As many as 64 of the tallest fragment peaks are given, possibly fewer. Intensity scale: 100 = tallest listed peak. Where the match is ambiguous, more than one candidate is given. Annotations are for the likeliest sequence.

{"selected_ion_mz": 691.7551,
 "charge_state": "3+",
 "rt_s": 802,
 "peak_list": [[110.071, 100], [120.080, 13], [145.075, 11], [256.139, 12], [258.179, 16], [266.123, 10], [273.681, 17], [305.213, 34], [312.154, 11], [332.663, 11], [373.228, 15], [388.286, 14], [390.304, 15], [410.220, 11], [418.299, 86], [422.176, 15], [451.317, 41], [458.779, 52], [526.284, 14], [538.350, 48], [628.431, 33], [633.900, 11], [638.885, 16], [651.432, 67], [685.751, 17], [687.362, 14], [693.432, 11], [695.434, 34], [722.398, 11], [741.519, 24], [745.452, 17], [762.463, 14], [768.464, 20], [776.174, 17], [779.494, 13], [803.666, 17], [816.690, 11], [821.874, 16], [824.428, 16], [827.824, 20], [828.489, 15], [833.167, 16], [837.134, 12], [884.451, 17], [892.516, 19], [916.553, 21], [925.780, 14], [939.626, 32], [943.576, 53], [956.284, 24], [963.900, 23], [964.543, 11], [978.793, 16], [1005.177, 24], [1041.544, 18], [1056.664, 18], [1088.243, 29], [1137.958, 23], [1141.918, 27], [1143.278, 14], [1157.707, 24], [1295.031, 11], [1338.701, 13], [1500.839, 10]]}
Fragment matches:
- 451.317: y1
- 538.350: y2
- 651.432: y3
- 779.494: y4
- 916.553: y5
- 458.779: y5++
- 828.489: y12++
- 418.299: b1
- 628.431: b3
- 741.519: b4
- 943.576: b6
- 1056.664: b7
- 1157.707: b8
- 768.464: b11++
- 762.463: y4-NH3
- 638.885: b9-H2O++
- 390.304: a1
- 685.751: prec-H2O+++
- 266.123: internal HQ
- 526.284: internal PLLSD
- 110.071: imm(H)
- 305.213: cleaved tag
Top candidate: (+304.21)-IPLLSDLTHQISK(+304.21) (near certain, 99%)
Modified residues: a TMTpro tag on the N-terminus and a TMTpro tag on K13
Precursor error: -2.7 ppm
Cleavages seen: 10 of 12
From protein: Peroxiredoxin-4 (PRDX4, Q13162)
Residues: 174-186
Organism: Homo sapiens
Measured neutral mass: 2072.243 Da
Stretches of unproven order: P2-L3, S5-D6

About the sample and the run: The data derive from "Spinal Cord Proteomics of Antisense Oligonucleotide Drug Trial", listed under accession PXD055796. The biological material was derived from Homo sapiens. The sample: run type: fraction series; material: spinal cord tissue; extract: high-pH reversed-phase peptide fraction; fraction: 43. Enzyme: trypsin. MS instrument: Orbitrap Astral | fragmentation: HCD.